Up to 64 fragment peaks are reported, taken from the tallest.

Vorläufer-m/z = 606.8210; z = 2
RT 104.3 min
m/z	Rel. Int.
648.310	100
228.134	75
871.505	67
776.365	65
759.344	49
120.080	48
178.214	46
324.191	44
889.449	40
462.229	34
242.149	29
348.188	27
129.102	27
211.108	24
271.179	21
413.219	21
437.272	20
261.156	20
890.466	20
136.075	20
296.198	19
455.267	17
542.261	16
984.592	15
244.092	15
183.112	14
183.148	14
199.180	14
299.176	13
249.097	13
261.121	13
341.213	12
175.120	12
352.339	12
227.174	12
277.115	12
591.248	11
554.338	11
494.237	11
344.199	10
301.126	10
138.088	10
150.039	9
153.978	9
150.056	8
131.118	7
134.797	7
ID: [Gln->pyro-Glu]-QVILQWNSNK
Confidence: confident, 99%
Close rivals: none in contention
Modified residues: cyclisation to pyroglutamate on the N-terminus
Molecular formula: C55H85N15O16
Calculated mass: 1211.6299 Da
Mass error: -2.0 ppm
Bonds covered: 7 of 9
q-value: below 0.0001
Protein match: Integrin beta-8 (ITGB8, P26012)
Residues the ladder does not order: Q1-V2, N9-K10
Fragment ions:
- 261.156: y2 +NK
- 348.188: y3 +S
- 462.229: y4 +N
- 648.310: y5 +W
- 776.365: y6 +Q
- 889.449: y7 +L
- 211.108: b2 +[Gln->pyro-Glu]-QV
- 324.191: b3 +I
- 437.272: b4 +L
- 129.102: y1-H2O
- 759.344: y6-NH3
- 183.112: a2
- 296.198: a3
- 199.180: int. IL-CO
- 227.174: int. IL
- 242.149: int. LQ
- 301.126: int. WN

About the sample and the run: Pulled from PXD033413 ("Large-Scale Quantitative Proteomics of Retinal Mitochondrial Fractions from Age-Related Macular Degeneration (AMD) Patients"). Origin (species): Homo sapiens. Experimental condition: material: retinal pigment epithelium, organelle-enriched fraction; clinical group: no AMD (Minnesota Grading System stage 1). Protein cleavage by trypsin. Measurements were performed with Orbitrap Fusion Lumos as the instrument.